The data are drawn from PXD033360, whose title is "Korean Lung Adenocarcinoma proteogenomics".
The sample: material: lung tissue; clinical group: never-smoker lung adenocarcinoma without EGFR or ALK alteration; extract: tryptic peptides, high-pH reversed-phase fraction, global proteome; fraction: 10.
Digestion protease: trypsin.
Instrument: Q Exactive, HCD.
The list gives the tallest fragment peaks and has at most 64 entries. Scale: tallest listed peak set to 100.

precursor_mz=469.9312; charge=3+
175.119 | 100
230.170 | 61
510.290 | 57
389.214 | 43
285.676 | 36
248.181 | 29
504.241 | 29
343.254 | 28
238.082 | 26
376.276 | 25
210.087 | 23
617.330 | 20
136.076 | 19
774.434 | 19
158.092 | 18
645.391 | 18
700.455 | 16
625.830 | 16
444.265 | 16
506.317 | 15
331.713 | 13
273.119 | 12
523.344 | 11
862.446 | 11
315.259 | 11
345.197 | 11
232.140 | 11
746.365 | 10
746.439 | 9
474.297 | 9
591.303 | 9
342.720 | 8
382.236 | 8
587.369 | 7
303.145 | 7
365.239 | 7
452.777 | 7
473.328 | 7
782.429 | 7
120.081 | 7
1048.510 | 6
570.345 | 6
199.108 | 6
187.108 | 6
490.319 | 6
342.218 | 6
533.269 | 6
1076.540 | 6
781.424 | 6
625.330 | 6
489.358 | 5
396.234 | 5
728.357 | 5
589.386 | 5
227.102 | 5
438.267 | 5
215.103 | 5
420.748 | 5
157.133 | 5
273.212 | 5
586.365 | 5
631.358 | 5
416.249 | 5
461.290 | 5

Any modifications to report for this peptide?
Yes, a TMT 6/10/11-plex tag on the N-terminus.

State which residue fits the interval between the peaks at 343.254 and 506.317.
For a gap of 163.063, the match is tyrosine (Y), with residue mass 163.063.

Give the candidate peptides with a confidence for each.
[TMT6plex]-IYREIDVDR
Confidence: 0.99

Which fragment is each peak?
136.076 (imm. Y), 158.092 (y1-NH3), 175.119 (y1), 187.108 (int DV-CO), 215.103 (int DV), 230.170 (whole tag), 273.119 (y2-NH3), 315.259 (a1), 331.713 (b3(2+)), 343.254 (b1), 389.214 (y3), 396.234 (b4(2+)), 444.265 (b5-NH3(2+)), 452.777 (b5(2+)), 504.241 (y4), 506.317 (b2), 510.290 (b6(2+)), 533.269 (y8(2+)), 617.330 (y5), 645.391 (b3-NH3), 728.357 (y6-H2O), 746.365 (y6), 774.434 (b4-NH3), 1048.510 (y8-NH3)